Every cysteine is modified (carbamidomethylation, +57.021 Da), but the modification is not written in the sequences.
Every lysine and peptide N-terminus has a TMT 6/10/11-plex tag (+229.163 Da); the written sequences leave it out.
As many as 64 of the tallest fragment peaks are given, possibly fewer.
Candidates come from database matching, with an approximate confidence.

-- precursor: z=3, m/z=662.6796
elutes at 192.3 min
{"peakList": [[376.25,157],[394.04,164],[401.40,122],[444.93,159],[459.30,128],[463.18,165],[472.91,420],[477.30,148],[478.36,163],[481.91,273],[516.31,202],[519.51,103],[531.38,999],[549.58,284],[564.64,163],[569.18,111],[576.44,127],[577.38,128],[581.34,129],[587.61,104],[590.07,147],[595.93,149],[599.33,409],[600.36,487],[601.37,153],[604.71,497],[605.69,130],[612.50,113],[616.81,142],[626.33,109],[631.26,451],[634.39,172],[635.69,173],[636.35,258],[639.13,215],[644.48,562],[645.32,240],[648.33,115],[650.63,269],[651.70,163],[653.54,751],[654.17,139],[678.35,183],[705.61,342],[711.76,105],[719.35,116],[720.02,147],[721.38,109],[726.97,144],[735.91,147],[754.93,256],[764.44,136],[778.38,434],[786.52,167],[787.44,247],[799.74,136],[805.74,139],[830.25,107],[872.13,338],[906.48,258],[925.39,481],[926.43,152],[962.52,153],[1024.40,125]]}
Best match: TFASPTQVFFDGANVR (confidence 99%)
Modifications: only the fixed ones | Theoretical neutral mass: 1985.0210 Da | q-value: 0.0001 | Neutral mass: 1985.017 Da | Peptide ends: one end was not made by the enzyme | Residues whose order the peaks leave open: T1-F2, P5-Q7, A13-V15
Assignments: y4 = 459.30, y5 = 516.31, y6 = 631.26, y7 = 778.38, y8 = 925.39, y8++ = 463.18, y13++ = 719.35, y14++ = 754.93, b2 = 478.36, b4 = 636.35, b7 = 962.52, b8++ = 531.38, b9++ = 604.71, b10++ = 678.35, b11++ = 735.91, b12++ = 764.44, b15++ = 906.48, y8 13C = 926.43

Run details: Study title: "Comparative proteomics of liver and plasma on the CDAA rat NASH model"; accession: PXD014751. The origin of the sample is Rattus norvegicus. Recorded for this sample: strain: Han Wistar (RjHan:WI); time: 12 weeks on diet; diet: CDAA and CSAA animals mixed in one TMT plex. Protease: trypsin. The measurements used Orbitrap Fusion Lumos as the mass spectrometer and CID for fragmentation. Fragment masses are of low resolution, good to about 0.5 m/z.